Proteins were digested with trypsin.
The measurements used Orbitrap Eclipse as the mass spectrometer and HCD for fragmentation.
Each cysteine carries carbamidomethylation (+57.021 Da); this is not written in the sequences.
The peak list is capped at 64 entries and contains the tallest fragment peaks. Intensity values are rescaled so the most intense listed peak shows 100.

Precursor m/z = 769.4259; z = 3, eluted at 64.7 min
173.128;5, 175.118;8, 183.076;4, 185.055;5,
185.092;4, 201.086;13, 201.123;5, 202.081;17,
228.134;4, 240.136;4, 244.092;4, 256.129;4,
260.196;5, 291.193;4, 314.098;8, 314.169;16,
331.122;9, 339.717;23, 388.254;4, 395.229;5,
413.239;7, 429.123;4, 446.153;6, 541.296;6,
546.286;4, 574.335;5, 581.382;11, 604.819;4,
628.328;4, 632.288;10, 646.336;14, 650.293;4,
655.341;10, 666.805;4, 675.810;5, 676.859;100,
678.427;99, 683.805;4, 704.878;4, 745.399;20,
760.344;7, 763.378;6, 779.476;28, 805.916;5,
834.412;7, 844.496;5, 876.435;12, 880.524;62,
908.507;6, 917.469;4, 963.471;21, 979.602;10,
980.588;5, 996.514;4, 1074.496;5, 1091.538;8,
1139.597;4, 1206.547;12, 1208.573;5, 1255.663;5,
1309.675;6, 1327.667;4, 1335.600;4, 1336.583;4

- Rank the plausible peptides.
  EAIVQKPAASSGSTVTTPPPLVR
Match confidence: almost certain, 99%

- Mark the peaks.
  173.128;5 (TV-CO internal), 175.118;8 (y1), 183.076;4 (b2-H2O), 185.055;5 (?),
185.092;4 (?), 201.086;13 (b2), 201.123;5 (TV internal), 202.081;17 (?),
228.134;4 (VQ internal), 240.136;4 (PAA internal), 244.092;4 (?), 256.129;4 (?),
260.196;5 (?), 291.193;4 (y5 2+), 314.098;8 (?), 314.169;16 (b3),
331.122;9 (?), 339.717;23 (y6 2+), 388.254;4 (?), 395.229;5 (b4-H2O),
413.239;7 (b4), 429.123;4 (?), 446.153;6 (?), 541.296;6 (b5),
546.286;4 (?), 574.335;5 (?), 581.382;11 (y5), 604.819;4 (b13-H2O 2+),
628.328;4 (?), 632.288;10 (?), 646.336;14 (?), 650.293;4 (?),
655.341;10 (b14-H2O 2+), 666.805;4 (?), 675.810;5 (?), 676.859;100 (?),
678.427;99 (y6), 683.805;4 (?), 704.878;4 (b15-H2O 2+), 745.399;20 (?),
760.344;7 (?), 763.378;6 (?), 779.476;28 (y7), 805.916;5 (b17-H2O 2+),
834.412;7 (?), 844.496;5 (?), 876.435;12 (?), 880.524;62 (y8),
908.507;6 (b9), 917.469;4 (?), 963.471;21 (?), 979.602;10 (y9),
980.588;5 (?), 996.514;4 (?), 1074.496;5 (?), 1091.538;8 (?),
1139.597;4 (b12), 1206.547;12 (?), 1208.573;5 (?), 1255.663;5 (?),
1309.675;6 (b14-H2O), 1327.667;4 (b14), 1335.600;4 (?), 1336.583;4 (?)
Likely interfering peptide: SNEDQSMGNWQIK (2+), giving b2 202.081, y2 260.196, b3 331.122, y3 388.254, b4 446.153, y4 574.335, y6 745.399, y7 876.435, y8 963.471, y10 1206.547, y11 1335.600